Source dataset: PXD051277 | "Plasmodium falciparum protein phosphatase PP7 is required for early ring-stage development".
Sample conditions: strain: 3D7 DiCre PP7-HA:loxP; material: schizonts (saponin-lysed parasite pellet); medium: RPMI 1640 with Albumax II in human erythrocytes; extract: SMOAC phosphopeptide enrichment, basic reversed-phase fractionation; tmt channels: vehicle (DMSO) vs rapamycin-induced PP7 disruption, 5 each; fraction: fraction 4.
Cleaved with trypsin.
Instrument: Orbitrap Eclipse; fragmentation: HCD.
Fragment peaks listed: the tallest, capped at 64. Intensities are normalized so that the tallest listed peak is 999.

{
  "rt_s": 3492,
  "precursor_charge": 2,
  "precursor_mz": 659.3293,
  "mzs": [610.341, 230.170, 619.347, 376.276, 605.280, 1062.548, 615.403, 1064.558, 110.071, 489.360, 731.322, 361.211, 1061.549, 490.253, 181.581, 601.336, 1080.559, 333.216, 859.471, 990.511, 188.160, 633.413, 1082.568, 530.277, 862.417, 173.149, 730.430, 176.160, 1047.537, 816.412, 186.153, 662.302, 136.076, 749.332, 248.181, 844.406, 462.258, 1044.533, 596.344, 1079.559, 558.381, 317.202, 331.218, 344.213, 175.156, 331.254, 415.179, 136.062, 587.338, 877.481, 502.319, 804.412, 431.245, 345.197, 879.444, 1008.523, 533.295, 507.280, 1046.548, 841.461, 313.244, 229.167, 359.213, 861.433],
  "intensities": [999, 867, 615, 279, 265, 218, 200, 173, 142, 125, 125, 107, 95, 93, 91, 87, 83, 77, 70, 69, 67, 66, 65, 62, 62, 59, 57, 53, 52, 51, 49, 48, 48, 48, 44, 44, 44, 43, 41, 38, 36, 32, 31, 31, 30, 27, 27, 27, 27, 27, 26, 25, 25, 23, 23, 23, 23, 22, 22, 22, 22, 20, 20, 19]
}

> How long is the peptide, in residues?
7 amino acid residues.

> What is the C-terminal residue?
That is lysine (K).

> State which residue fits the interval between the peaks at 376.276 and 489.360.
Observed 113.084, residue mass 113.084, matched to leucine or isoleucine (L/I).

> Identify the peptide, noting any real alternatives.
[TMT6plex]-MEDGS[Phospho]LK[TMT6plex]
Match confidence: 0.99
Close rivals: none found

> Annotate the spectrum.
376.276  y1
489.360  y2
361.211  b1
490.253  b2
605.280  b3
662.302  b4
558.381  y3-H3PO4
615.403  y4-H3PO4
730.430  y5-H3PO4
859.471  y6-H3PO4
731.322  b5-H3PO4
844.406  b6-H3PO4
333.216  a1
462.258  a2
610.341  prec-H3PO4++
230.170  tag ion